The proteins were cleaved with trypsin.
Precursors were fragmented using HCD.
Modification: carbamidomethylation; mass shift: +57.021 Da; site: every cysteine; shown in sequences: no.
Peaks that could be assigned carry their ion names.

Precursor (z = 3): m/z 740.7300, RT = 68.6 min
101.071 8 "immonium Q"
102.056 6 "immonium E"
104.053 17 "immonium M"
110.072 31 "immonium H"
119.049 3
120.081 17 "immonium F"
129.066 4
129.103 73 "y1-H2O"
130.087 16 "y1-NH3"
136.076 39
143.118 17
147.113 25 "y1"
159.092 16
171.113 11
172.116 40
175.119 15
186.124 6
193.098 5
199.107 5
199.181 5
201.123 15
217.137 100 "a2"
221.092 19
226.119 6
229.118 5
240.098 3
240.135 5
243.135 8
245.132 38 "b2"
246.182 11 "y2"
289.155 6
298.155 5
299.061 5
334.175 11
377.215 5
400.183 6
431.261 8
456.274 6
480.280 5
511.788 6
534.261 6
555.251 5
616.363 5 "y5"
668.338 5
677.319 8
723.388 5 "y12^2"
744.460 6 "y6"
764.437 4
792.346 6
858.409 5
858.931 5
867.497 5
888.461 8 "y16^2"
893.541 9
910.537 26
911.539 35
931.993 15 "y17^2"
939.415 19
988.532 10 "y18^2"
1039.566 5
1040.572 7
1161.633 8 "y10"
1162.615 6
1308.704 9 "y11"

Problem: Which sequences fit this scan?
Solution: MIISGTTAHFSSKDKLQEVK
Conf.: 99%

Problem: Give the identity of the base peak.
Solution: m/z 217.137 represents a2, namely the first 2 residues (MI), charge 1+, minus CO.